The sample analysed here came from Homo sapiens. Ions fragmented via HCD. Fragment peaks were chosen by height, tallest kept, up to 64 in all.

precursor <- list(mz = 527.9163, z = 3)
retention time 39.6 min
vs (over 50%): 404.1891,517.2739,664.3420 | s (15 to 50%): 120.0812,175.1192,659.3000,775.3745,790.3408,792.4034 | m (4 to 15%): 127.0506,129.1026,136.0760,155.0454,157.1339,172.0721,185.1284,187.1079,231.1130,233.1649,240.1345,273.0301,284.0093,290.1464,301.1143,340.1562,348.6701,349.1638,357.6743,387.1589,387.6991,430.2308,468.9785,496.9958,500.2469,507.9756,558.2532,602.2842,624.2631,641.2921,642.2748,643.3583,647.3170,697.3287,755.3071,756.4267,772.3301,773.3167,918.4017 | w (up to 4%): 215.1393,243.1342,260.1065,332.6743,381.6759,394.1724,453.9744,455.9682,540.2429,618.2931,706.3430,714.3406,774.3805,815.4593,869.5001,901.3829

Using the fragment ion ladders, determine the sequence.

The precursor appears at m/z 527.9163 with charge 3+; its neutral mass is 1580.727 Da.

With water plus a proton (19.018) as the starting point, the y ladder from the C-terminus reads:
y1 175.1192: +156.1014 = R
y2 290.1464: +115.0272 = D
y3 404.1891: +114.0427 = N
y4 517.2739: +113.0848 = L/I
y5 664.3420: +147.0681 = F
y6 792.4034: +128.0614 = Q
Beyond the last y ion, up to the whole peptide (MH+): 789.33 = a stretch of undetermined residues

Start at 1.007 (a proton) and follow the b series from the N-terminus:
b2 172.0721: +171.0648 = possibly G + N (order not shown)
b3 301.1143: +129.0422 = E
b5 558.2532: +257.1389 = possibly E + K, or R + T (order not shown)
b6 659.3000: +101.0468 = T
b7 790.3408: +131.0408 = M
b8 918.4017: +128.0609 = Q

These steps get as far as [gap 171.0648]E[gap 257.1389]TMQFLNDR, leaving the gaps open. L stands for leucine or isoleucine, which have the same mass.

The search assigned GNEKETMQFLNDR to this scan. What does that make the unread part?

171.0648 = GN (calculated 171.064)
257.1389 = KE (calculated 257.138)
Total: 1580.725 Da calculated, 1580.727 Da from the precursor.

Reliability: confident
Peak labels: Imm-F 120.0812, b(2)-17 155.0454, b(2) 172.0721, y(1) 175.1192, int(MQ) 260.1065, y(2) 290.1464, b(3) 301.1143, y(5)^2+ 332.6743, y(3)-17 387.1589, y(6)-18^2+ 387.6991, y(3) 404.1891, y(4)-17 500.2469, y(4) 517.2739, b(5)-18 540.2429, b(5) 558.2532, b(6)-18 641.2921, b(6)-17 642.2748, y(5)-17 647.3170, b(6) 659.3000, y(5) 664.3420, y(11)-17^2+ 697.3287, b(7)-18 772.3301, b(7)-17 773.3167, y(6)-17 775.3745, b(7) 790.3408, y(6) 792.4034, b(8) 918.4017